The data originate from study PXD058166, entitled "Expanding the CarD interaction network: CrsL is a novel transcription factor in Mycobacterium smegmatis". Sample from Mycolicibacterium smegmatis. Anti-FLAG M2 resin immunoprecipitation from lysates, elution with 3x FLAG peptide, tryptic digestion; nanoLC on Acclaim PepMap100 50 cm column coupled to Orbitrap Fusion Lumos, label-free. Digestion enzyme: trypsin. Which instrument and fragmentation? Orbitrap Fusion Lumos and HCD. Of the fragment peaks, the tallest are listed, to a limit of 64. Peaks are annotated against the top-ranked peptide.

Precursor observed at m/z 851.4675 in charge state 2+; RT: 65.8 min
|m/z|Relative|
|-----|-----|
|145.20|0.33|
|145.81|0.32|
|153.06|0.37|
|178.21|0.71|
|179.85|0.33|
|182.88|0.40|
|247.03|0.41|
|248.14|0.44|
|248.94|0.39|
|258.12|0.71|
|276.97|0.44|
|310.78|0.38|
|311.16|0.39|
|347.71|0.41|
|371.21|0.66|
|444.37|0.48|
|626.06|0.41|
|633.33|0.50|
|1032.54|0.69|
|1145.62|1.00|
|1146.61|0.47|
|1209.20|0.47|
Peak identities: [(633.33, "y7"), (1032.54, "y11"), (1145.62, "y12"), (258.12, "b2"), (371.21, "b3")]
Assignment: WALSVLNTALGGGLSSR
Probability correct: 0.90
Mods: none; Calculated mass: 1700.9210 Da; Error: -0.3 ppm; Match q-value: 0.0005; Measured neutral mass: 1700.920 Da